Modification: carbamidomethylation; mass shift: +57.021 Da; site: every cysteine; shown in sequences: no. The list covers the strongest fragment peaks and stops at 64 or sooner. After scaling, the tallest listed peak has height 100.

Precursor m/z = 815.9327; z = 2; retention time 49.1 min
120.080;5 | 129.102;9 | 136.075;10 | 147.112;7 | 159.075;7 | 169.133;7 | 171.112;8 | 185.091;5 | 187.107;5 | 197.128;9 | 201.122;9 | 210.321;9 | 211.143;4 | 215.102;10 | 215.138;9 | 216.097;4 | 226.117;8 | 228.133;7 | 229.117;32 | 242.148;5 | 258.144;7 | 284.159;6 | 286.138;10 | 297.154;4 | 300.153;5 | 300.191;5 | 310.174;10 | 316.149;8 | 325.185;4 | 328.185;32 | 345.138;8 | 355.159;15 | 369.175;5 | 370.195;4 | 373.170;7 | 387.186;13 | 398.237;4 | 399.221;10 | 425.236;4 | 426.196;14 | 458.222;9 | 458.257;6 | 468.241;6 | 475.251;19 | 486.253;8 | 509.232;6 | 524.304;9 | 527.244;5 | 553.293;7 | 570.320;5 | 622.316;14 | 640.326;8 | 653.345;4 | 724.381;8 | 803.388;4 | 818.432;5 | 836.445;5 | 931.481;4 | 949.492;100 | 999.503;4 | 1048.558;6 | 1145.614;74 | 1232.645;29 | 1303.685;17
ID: IDVASPVPQAETIYK (very strong, 99%)
Mods: none
Precursor mass error: -6.5 ppm
Protein match: Transmembrane protein 214-A-like (LOC116305095, A0A6P8IUR7)
Residues: 36-50
Observed mass: 1629.851 Da
Ion assignments:
120.080;5 = ? | 129.102;9 = y_1-H2O | 136.075;10 = Imm-Y | 147.112;7 = y_1 | 159.075;7 = int AS | 169.133;7 = int PV-CO | 171.112;8 = int VA | 185.091;5 = int SP | 187.107;5 = int DV-CO | 197.128;9 = int PV | 201.122;9 = a_2 | 210.321;9 = ? | 211.143;4 = ? | 215.102;10 = int DV | 215.138;9 = int TI | 216.097;4 = ? | 226.117;8 = int PQ | 228.133;7 = ? | 229.117;32 = b_2 | 242.148;5 = ? | 258.144;7 = int VAS | 284.159;6 = int SPV | 286.138;10 = int DVA | 297.154;4 = int PQA | 300.153;5 = ? | 300.191;5 = a_3 | 310.174;10 = y_2 | 316.149;8 = ? | 325.185;4 = int VPQ | 328.185;32 = b_3 | 345.138;8 = ? | 355.159;15 = ? | 369.175;5 = ? | 370.195;4 = ? | 373.170;7 = int DVAS | 387.186;13 = ? | 398.237;4 = ? | 399.221;10 = b_4 | 425.236;4 = ? | 426.196;14 = int PQAE | 458.222;9 = ? | 458.257;6 = a_5 | 468.241;6 = b_5-H2O | 475.251;19 = y_8++ | 486.253;8 = b_5 | 509.232;6 = ? | 524.304;9 = y_4 | 527.244;5 = int PQAET | 553.293;7 = ? | 570.320;5 = ? | 622.316;14 = int PVPQAE | 640.326;8 = int PQAETI | 653.345;4 = y_5 | 724.381;8 = y_6 | 803.388;4 = ? | 818.432;5 = ? | 836.445;5 = ? | 931.481;4 = y_8-H2O | 949.492;100 = y_8 | 999.503;4 = ? | 1048.558;6 = y_9 | 1145.614;74 = y_10 | 1232.645;29 = y_11 | 1303.685;17 = y_12

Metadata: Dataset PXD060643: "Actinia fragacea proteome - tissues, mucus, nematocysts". This one is from Actinia fragacea. Recorded for this sample: extract: SDT buffer protein extract, trypsin digest. The proteins had been digested by trypsin. The mass spectrometer used was Q Exactive HF, with HCD as the fragmentation method.